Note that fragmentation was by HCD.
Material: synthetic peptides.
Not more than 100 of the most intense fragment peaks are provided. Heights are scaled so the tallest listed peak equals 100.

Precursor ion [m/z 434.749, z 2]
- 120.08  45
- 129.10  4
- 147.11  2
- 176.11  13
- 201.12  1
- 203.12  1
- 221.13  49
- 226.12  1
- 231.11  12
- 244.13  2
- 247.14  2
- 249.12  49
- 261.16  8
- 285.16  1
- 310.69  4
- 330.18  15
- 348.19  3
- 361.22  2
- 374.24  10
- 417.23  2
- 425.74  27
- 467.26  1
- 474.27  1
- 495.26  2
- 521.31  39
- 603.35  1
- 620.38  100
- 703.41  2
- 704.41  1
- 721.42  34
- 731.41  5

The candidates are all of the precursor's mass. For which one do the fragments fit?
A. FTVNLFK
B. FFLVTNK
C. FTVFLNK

Option: C; peptide: FTVFLNK.

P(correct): 0.99
Explained peaks: 147.11: y1, 261.16: y2, 374.24: y3, 521.31: y4, 620.38: y5, 310.69: y5++, 721.42: y6, 361.22: y6++, 249.12: b2, 348.19: b3, 495.26: b4, 129.10: y1-H2O, 244.13: y2-NH3, 603.35: y5-NH3, 703.41: y6-H2O, 231.11: b2-H2O, 330.18: b3-H2O, 221.13: a2, 467.26: a4, 425.74: p-H2O++, 201.12: internal TV, 247.14: internal VF, 474.27: internal VFLN, 120.08: imm. F